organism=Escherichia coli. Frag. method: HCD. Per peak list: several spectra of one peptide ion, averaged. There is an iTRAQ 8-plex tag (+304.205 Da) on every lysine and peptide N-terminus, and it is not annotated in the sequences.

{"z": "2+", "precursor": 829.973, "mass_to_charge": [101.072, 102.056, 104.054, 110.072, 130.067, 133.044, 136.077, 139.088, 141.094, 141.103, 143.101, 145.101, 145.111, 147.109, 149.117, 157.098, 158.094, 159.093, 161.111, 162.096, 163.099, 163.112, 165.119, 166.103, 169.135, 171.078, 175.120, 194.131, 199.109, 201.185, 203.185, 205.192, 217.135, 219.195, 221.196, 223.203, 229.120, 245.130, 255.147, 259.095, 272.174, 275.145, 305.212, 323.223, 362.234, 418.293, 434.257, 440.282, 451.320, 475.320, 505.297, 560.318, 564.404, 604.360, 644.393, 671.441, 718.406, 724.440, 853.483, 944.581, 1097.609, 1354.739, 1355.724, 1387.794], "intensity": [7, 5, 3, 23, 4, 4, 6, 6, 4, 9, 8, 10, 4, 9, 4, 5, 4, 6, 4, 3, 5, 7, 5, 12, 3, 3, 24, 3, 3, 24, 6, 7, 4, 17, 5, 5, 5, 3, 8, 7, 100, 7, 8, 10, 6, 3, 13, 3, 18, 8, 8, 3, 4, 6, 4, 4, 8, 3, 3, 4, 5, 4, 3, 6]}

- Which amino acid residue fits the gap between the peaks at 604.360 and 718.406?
  The separation is 114.046, consistent with asparagine (N) at residue mass 114.043.

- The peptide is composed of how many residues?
  A total of 12 residues.

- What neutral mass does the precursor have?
  From (m/z − 1.00728) × 2 we get 1657.931 Da.

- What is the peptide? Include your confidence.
  EAVNLIQSLDPR
Assignment confidence: very strong

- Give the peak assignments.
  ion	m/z
immonium Q	101.07
immonium E	102.06
y1-NH3	158.09
y1	175.12
y2-NH3	255.15
y2	272.17
whole tag	305.21
b1	434.26
b2	505.30
b3	604.36
b4	718.41
b6	944.58
b10	1387.79

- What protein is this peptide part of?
  RNA polymerase sigma-54 factor (rpoN, P24255), residues 248 to 259.

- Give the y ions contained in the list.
  y1 and y2.

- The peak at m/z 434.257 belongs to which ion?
  That peak, m/z 434.257, is b1: the first residue (E), charge 1+.